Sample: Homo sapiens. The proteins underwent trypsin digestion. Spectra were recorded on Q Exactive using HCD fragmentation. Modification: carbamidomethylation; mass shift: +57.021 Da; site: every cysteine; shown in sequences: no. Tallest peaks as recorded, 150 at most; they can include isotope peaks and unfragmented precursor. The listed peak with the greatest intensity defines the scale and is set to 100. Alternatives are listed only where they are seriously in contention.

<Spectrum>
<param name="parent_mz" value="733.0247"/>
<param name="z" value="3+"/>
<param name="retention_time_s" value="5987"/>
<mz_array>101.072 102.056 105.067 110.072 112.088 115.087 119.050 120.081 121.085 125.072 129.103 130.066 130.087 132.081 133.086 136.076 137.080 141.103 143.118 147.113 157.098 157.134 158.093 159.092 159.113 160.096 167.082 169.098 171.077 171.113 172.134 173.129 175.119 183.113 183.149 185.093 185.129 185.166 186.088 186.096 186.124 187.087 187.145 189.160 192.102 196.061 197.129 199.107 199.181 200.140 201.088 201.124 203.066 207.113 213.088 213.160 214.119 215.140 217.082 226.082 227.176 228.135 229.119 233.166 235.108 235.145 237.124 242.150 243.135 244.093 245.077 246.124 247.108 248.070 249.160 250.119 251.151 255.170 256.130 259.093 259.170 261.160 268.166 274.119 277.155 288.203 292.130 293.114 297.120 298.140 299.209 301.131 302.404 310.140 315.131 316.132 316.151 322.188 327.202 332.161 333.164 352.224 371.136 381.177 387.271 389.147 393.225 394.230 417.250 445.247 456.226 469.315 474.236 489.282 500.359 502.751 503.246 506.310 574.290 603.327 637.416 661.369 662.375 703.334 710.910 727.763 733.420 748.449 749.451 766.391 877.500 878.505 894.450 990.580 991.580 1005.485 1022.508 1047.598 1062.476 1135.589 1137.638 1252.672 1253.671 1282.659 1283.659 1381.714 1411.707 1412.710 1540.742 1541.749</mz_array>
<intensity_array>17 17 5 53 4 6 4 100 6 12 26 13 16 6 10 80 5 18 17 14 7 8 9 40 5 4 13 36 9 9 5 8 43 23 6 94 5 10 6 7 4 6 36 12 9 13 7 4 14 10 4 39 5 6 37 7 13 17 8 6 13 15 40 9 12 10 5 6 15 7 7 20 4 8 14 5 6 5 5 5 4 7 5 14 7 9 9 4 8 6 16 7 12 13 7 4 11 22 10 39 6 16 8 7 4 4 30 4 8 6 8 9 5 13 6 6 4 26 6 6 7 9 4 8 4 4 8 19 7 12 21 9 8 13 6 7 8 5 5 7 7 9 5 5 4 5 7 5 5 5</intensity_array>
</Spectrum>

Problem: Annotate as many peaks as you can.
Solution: y1 +R 175.12, y2 +F 322.19, y3 +A 393.23, y4 +L 506.31, y5 +K[GG] 748.45, y7 +LE 990.58, y8 +F 1137.64, y9 +D 1252.67, y10 +E 1381.71, b2 +ID 229.12, b3 +S 316.15, y1-NH3 158.09, y4-NH3 489.28, b3-H2O 298.14, a2 201.12, int ENA-H2O 297.12, int ENA 315.13, int DSW-H2O 371.14, int DSW 389.15, imm E 102.06, imm R-NH3 112.09, imm F 120.08, imm W 159.09, imm F M+1 121.09, imm W M+1 160.10, y3 M+1 394.23, y5 M+1 749.45, y7 M+1 991.58, y9 M+1 1253.67

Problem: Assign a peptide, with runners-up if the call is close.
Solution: {"IDSWENAEDFLEK[GG]LAFR": "99%"}

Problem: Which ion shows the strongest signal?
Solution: That peak, m/z 120.081, is imm F: the immonium ion of phenylalanine.